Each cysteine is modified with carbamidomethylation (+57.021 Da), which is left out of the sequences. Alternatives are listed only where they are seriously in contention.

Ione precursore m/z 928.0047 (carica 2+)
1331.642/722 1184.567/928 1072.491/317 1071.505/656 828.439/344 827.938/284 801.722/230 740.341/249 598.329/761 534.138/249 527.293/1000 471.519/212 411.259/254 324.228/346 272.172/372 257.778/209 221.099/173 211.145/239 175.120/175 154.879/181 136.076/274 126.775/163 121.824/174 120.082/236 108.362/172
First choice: LSPLLFLENTEAPASPR
Conf.: 99%
From protein: Na(+)/H(+) exchange regulatory cofactor NHE-RF4 (NHERF4, Q86UT5); Organism: Homo sapiens; Observed mass: 1853.995 Da; Order taken from the database: L1-S2, P3-L4, E8-E11, P13-S15
Peak assignments: F immonium (120.082), y_1 (175.120), internal-PL (211.145), y_2 (272.172), internal-PLL (324.228), b_4 (411.259), y_5 (527.293), y_6 (598.329), y_15++ (827.938), y_15++ isotope (828.439), y_10 (1071.505), y_11 (1184.567), y_12 (1331.642)

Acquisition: Sampled organism(s): Homo sapiens. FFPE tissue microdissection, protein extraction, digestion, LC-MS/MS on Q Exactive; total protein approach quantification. Recorded for this sample: material: colorectal tissue, microdissected cells (FFPE); clinical group: normal mucosa. Protease: trypsin. Ions fragmented via HCD.